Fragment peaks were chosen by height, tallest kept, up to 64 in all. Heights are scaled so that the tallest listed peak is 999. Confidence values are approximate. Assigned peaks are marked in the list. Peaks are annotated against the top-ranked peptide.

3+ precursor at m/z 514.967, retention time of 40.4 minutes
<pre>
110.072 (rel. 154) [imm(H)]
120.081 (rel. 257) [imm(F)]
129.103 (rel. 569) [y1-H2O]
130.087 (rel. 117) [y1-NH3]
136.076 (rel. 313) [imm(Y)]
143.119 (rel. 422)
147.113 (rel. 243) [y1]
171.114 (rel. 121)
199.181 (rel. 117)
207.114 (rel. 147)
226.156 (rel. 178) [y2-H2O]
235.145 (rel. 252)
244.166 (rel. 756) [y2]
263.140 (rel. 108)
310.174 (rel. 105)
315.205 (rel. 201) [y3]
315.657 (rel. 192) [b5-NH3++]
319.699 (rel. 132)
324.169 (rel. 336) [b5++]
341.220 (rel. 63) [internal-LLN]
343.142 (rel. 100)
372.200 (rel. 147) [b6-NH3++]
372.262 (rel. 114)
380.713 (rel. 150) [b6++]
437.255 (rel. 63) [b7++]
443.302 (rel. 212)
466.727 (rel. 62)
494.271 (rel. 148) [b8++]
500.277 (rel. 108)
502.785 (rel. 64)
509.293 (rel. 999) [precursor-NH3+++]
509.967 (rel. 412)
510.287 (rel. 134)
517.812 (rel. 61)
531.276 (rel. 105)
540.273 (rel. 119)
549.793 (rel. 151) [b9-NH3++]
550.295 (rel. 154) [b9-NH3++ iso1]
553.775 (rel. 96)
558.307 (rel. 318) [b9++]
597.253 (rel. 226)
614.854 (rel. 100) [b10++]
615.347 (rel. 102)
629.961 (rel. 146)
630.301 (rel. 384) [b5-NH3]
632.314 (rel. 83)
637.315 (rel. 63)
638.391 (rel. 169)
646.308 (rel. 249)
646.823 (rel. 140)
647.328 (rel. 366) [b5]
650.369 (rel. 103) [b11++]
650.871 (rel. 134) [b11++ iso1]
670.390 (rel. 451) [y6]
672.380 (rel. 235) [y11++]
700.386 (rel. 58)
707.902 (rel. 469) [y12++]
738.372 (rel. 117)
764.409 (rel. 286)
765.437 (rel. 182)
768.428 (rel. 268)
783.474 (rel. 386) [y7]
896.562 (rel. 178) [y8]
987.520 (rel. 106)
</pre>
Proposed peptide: KAYFHLLNQIAPK, firm
Molecular formula: C74H115N19O17
Monoisotopic mass: 1541.8718 Da
Intensity explained: 62%
Bonds covered: 10 of 12
From protein: Plastin-3 (PLS3, P13797)
Residues the ladder does not order: Y3-H5

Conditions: Origin (species): Homo sapiens. Precursors were fragmented using HCD.